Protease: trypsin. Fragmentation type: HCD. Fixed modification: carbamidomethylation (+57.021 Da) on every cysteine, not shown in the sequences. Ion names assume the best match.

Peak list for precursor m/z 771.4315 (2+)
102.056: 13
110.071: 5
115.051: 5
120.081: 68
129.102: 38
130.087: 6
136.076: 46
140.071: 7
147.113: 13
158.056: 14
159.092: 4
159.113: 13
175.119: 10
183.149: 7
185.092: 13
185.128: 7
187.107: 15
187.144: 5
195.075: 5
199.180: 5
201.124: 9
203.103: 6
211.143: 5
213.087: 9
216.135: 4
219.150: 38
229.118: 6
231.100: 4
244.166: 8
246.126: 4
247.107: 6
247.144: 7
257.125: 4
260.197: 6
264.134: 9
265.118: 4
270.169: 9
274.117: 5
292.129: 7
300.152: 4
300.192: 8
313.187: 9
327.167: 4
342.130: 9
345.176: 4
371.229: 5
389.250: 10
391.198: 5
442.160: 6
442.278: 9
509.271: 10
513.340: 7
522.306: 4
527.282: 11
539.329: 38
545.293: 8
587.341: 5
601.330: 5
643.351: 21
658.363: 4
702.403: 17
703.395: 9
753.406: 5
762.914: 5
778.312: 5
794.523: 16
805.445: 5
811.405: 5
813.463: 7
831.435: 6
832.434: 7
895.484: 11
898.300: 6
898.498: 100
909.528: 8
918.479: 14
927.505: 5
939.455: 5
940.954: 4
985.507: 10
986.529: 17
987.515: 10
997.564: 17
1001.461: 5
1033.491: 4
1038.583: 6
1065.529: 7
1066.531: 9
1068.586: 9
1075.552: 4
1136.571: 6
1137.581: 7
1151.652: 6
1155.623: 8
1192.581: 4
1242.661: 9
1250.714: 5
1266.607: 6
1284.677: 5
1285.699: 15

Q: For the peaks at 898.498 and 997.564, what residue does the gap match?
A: A difference of 99.066 is observed; it matches valine (V), residue mass 99.068.

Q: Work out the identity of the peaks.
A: y8 898.498, y9 997.564, b2 187.107, a2 159.113, b6-H2O 527.282, y1 175.119, y3 389.250, y12 1242.661, b3 300.192, b6 545.293, b11 1038.583, y5 601.330, precursor-NH3(2+) 762.914, internal SSAV 345.176

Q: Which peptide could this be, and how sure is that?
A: SVLSSAVPSLPDTLR (0.99)

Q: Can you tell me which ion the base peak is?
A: The ion observed at m/z 898.498 is y8. It represents the last 8 residues (PSLPDTLR), charge 1+.

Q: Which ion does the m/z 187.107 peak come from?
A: The peak at m/z 187.107 belongs to b2, i.e. the first 2 residues (SV), charge 1+.

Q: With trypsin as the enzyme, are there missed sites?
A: There are none.